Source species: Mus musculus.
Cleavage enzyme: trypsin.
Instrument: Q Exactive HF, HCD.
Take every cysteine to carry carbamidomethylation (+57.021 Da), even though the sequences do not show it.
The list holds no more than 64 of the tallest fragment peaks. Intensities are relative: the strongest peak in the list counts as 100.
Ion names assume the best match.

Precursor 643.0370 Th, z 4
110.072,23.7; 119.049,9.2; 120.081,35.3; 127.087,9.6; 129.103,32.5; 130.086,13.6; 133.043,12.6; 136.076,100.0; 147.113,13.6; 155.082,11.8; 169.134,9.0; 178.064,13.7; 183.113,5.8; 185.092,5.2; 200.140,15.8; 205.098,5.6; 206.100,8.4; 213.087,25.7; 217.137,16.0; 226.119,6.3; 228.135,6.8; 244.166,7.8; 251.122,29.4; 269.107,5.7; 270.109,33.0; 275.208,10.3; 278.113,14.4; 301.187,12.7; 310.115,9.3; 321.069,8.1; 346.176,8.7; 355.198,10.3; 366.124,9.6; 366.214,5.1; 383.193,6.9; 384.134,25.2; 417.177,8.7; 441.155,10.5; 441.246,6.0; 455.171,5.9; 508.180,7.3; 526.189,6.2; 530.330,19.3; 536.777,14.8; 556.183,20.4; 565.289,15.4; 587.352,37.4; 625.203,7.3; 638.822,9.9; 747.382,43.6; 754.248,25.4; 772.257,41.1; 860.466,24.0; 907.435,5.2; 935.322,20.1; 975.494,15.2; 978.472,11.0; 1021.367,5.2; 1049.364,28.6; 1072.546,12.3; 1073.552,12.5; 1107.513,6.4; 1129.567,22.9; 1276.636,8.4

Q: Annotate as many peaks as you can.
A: 110.072 immonium H; 120.081 immonium F; 127.087 int(GP-CO); 129.103 y1-H2O; 130.086 y1-NH3; 133.043 immonium C(cam); 136.076 immonium Y; 147.113 y1; 155.082 int(GP); 185.092 int(PD-CO); 200.140 int(NI-CO); 205.098 int(FG); 213.087 int(PD); 228.135 int(NI); 269.107 int(MH); 270.109 int(GPD); 275.208 y2; 278.113 int(YN); 310.115 int(HGD); 366.124 b3-H2O; 383.193 int(GPDI); 384.134 b3; 417.177 int(FGPD); 441.155 b4; 530.330 y5; 536.777 y10^2+; 556.183 b5; 565.289 y11^2+; 587.352 y6; 625.203 b6-H2O; 638.822 y12^2+; 747.382 y7; 754.248 b7-H2O; 772.257 b7; 860.466 y8; 935.322 b8; 975.494 y9; 1049.364 b9; 1072.546 y10; 1073.552 y10 isotope; 1129.567 y11; 1276.636 y12

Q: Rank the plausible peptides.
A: DMHGDSEYNIMFGPDICGPGTKK
Est. probability: 0.99
Probable co-eluting peptide: CCAADDKEACFAVEGPK, charge 3, m/z 643.28; its peaks: 244.166 y2; 301.187 y3; 321.069 b2; 907.435 y8; 978.472 y9; 1021.367 b9; 1107.513 y10